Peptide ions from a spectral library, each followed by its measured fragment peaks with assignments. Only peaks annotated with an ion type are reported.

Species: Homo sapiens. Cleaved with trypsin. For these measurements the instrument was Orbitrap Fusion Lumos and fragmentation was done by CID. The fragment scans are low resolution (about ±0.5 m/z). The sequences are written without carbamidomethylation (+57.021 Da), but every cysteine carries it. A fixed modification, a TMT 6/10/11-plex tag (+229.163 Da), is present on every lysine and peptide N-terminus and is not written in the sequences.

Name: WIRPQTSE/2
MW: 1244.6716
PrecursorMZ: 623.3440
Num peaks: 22
235.10 84 y2
388.27 119 a1
416.31 368 b1
455.89 175 b5^2
501.45 66 a2
506.39 235 b6^2
529.40 343 b2
543.28 137 y5-18
549.84 588 b7^2
561.29 430 y5
614.45 999 prec-18^2
657.55 51 a3
668.44 780 b3-17
669.33 83 b3-17+i
685.50 473 b3
686.41 63 b3+i
699.43 50 y6-18
717.39 213 y6
830.51 665 y7
893.61 394 b5-17
910.60 55 b5
994.63 171 b6-17
Reliability: 0.99

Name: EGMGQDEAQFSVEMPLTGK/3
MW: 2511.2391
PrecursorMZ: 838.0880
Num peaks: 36
372.91 122 y5^2
376.32 92 y1
433.35 344 y2
434.36 67 y2+i
534.40 159 y3
535.38 36 y3+i
547.33 30 b3
588.51 81 b9^2
647.55 38 y4
661.77 154 b10^2
696.62 359 b11-18^2
705.64 144 b11^2
726.51 42 y5-18
732.40 36 b5
744.54 999 y5
755.16 95 b12^2
819.33 189 b13^2 or a6
875.53 186 y6
876.55 106 y6+i
976.48 60 b7
977.41 29 b7+i
1004.56 188 y7
1005.58 131 y7+i
1040.96 547 b17^2
1047.46 65 b8
1048.48 40 b8+i
1103.67 19 y8
1175.50 122 b9
1176.51 91 b9+i
1190.74 19 y9
1322.60 96 b10
1323.60 99 b10+i
1392.60 20 b11-17
1409.57 24 b11
1637.68 27 b13
1768.79 81 b14
Reliability: 0.99